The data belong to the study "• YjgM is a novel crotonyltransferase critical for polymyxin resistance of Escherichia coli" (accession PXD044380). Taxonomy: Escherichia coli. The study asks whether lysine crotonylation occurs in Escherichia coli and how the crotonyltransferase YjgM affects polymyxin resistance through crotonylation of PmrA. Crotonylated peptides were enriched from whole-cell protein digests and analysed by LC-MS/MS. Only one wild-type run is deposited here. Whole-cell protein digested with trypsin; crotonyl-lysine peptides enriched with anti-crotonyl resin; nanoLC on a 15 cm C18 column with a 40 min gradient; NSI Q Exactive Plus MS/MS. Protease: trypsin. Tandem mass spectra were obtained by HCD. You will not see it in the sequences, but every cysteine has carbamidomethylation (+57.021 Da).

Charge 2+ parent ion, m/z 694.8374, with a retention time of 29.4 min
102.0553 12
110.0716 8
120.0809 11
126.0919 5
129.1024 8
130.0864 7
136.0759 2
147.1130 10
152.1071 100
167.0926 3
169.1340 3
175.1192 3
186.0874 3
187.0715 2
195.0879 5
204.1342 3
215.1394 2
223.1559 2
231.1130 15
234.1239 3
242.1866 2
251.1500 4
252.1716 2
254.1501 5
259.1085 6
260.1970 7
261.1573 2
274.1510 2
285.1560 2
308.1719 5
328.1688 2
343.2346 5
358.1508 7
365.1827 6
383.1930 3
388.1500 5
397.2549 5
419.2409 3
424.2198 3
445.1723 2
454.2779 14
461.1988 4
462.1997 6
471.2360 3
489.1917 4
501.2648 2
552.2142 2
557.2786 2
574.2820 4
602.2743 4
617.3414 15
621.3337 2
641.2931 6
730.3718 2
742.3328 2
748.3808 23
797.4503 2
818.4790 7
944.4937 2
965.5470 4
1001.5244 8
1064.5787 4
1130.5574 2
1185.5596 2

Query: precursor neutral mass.
A neutral mass of 1387.660 Da follows from (m/z − 1.00728) × 2.

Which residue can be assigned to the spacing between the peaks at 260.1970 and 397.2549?
That is a gap of 137.0579, so it matches histidine (H) (residue mass 137.0589).

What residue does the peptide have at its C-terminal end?
K, that is, lysine.

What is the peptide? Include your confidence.
[-17.0265]-QFEGK[+68.0262]MYGHLK
Chance of being right: 0.99

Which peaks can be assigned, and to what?
102.0553,E immonium
110.0716,H immonium
120.0809,F immonium
129.1024,y1-H2O
130.0864,y1-NH3
136.0759,Y immonium
147.1130,y1
231.1130,a2
242.1866,y2-H2O
259.1085,b2
260.1970,y2
308.1719,internal GHL
358.1508,internal YGH
365.1827,internal EGK[+68.0262]-H2O
383.1930,internal EGK[+68.0262]
388.1500,b3
397.2549,y3
445.1723,b4
454.2779,y4
471.2360,internal YGHL
489.1917,internal MYGH
501.2648,y8^2
557.2786,y9-NH3^2
617.3414,y5
641.2931,b5
748.3808,y6
944.4937,y7
1001.5244,y8
1130.5574,y9

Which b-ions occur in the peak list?
b2, b3, b4 and b5.

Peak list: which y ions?
y1, y2, y3, y4, y5, y6, y7, y8 and y9.